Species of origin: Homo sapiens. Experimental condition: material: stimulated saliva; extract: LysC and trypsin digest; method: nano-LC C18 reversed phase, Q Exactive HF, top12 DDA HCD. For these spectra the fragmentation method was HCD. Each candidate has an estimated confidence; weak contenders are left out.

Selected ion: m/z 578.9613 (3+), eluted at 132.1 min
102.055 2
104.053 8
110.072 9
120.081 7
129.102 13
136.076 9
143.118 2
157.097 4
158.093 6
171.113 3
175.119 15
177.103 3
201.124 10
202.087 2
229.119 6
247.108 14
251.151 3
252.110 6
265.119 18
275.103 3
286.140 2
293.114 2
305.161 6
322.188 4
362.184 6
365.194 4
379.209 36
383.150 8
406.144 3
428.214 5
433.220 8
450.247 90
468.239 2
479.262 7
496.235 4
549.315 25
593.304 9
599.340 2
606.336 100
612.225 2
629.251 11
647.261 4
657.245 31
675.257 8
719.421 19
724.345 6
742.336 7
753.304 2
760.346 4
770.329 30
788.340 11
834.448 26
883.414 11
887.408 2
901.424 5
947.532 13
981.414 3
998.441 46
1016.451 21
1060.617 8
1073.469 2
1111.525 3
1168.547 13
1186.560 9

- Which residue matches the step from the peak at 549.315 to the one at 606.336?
  Peak-to-peak difference 57.021; matches glycine (G), residue mass 57.021.

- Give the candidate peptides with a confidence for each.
  EYMNHLIDIGVAGFR (99%)

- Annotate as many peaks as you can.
  y6+ at 606.336; y4+ at 450.247; b8-H2O+ at 998.441; y3+ at 379.209; b5-H2O+ at 657.245; b6-H2O+ at 770.329; y8+ at 834.448; y5+ at 549.315; b8+ at 1016.451; y7+ at 719.421; a2+ at 265.119; y1+ at 175.119; b10-H2O+ at 1168.547; internal GV-CO at 129.102; y9+ at 947.532; b7-H2O+ at 883.414; b6+ at 788.340; internal ID-CO at 201.124; imm. H at 110.072; b10+ at 1186.560; imm. Y at 136.076; y10+ at 1060.617; y4-NH3+ at 433.220; internal MNH at 383.150; b5+ at 675.257; imm. M at 104.053; internal HLID at 479.262; imm. F at 120.081; y1-NH3+ at 158.093; internal ID at 229.119; y3-NH3+ at 362.184; internal NH at 252.110; y2-NH3+ at 305.161; b7+ at 901.424; internal NHL at 365.194; a5+ at 647.261; internal GV at 157.097; y2+ at 322.188; internal MNHL at 496.235; a6+ at 760.346; b9-H2O+ at 1111.525; b2-H2O+ at 275.103; internal IG at 171.113; b3-H2O+ at 406.144; internal HL at 251.151; y11++ at 599.340; internal DIG at 286.140; a1+ at 102.055; internal IG-CO at 143.118; b2+ at 293.114

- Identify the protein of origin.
  Pancreatic alpha-amylase (AMY2A, P04746), residues 196 to 210; the same sequence is also encoded elsewhere (other genes: 4).